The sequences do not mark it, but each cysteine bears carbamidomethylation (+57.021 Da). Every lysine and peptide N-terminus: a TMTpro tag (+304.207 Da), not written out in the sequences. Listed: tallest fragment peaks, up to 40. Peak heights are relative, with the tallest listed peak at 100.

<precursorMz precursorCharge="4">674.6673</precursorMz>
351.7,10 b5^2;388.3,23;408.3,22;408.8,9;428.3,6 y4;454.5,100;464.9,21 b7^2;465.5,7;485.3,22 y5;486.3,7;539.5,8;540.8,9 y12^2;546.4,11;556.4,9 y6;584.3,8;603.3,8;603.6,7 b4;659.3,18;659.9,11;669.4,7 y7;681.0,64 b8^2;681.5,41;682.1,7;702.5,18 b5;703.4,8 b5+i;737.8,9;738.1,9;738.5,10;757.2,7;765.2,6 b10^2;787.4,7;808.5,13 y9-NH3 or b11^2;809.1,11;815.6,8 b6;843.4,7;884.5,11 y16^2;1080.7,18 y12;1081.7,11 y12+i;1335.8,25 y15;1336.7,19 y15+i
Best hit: AAGVVLLKPASPGTGVIAGGPVR
P(correct): 0.99
PTMs: only the fixed ones
Share of listed intensity explained: 46%
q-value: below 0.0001
From protein: Small ribosomal subunit protein uS5 (rpsE, A0ABY3WLP6)
Location: 113-135
Taxon: Streptomyces formicae
Neutral mass: 2694.640 Da
Residues the ladder does not order: A1-V4, P9-A10, P12-V16, G20-R23

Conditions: In terms of species, the sample is from Streptomyces formicae. Sample details: material: whole-cell biomass; medium: SFM agar; time: 5 days growth. Enzyme used for proteolysis: trypsin. Peptides were fragmented with CID and the spectra were recorded on Orbitrap Eclipse. Fragment masses are of low resolution, good to about 0.5 m/z.